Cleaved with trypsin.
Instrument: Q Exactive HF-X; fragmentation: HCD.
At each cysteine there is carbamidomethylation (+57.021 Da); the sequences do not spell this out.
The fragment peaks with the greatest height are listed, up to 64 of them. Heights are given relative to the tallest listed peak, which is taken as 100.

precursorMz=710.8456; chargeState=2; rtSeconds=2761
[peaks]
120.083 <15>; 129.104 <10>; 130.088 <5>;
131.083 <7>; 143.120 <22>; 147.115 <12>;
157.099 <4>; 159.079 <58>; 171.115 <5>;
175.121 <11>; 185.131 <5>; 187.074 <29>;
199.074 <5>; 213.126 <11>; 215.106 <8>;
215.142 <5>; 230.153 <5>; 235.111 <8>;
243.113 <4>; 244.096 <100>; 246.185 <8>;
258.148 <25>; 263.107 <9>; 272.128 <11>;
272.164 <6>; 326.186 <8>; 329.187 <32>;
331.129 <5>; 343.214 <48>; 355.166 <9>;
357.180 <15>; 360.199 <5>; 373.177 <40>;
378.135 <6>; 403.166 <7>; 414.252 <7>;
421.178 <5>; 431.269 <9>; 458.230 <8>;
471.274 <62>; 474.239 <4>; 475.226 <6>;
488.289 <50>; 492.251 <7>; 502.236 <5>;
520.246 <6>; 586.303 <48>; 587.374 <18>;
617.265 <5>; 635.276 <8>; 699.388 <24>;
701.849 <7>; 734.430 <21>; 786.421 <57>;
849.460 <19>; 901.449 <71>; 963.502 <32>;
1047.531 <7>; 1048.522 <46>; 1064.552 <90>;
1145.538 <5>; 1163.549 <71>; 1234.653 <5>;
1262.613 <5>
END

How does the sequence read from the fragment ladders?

The neutral mass calculated from the precursor m/z 710.8456 and charge 2+ is 1419.677 Da.

Take water plus a proton (19.018) as the start and read the y series from the C-terminus:
y1 175.121: +156.103 = R
y3 343.214: +168.093 = possibly A + P (order not shown)
y4 414.252: +71.038 = A
y5 471.274: +57.022 = G
y6 586.303: +115.029 = D
y7 699.388: +113.085 = L/I
y8 786.421: +87.033 = S
y9 901.449: +115.028 = D
y10 1048.522: +147.073 = F
y11 1163.549: +115.027 = D
y12 1262.613: +99.064 = V
Step from the final y ion to the whole peptide (MH+): 158.07 = possibly A + S, or G + T (order not shown)

Reading from the N-terminal end, the b series starts at a proton (1.007):
b2 159.079: +158.072 = possibly A + S, or G + T (order not shown)
b3 258.148: +99.069 = V
b4 373.177: +115.029 = D
b5 520.246: +147.069 = F
b6 635.276: +115.030 = D

Partial sequence: <gap 158.072>VDFDSLDGA<gap 168.093>R. Leu and Ile weigh the same, so both are written L.

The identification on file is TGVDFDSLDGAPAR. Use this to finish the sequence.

158.072 Da is TG, whose residues add up to 158.069.
168.093 Da is PA, whose residues add up to 168.090.
Total: 1419.663 Da calculated, 1419.677 Da from the precursor.

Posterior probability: 90%
Peak annotations:
120.083: imm(F)
129.104: GV-CO internal
131.083: a2
157.099: GV internal
159.079: b2
175.121: y1
215.106: VD internal
230.153: a3
235.111: DF-CO internal
258.148: b3
263.107: DF internal
272.128: GVD internal
326.186: y3-NH3
343.214: y3
355.166: b4-H2O
373.177: b4
378.135: DFD internal
414.252: y4
471.274: y5
492.251: a5
502.236: b5-H2O
520.246: b5
586.303: y6
617.265: b6-H2O
635.276: b6
699.388: y7
701.849: prec-H2O^2
786.421: y8
901.449: y9
1048.522: y10
1145.538: y11-H2O
1163.549: y11
1262.613: y12
Probably mixed in: DAGITNDFVGGQVK [z=2] - y1 147.115, b2 187.074, b3 244.096, y2 246.185, b4 357.180, y4 431.269, b5 458.230, y5 488.289, y7 734.430, y8 849.460, y9 963.502, y10 1064.552, y12 1234.653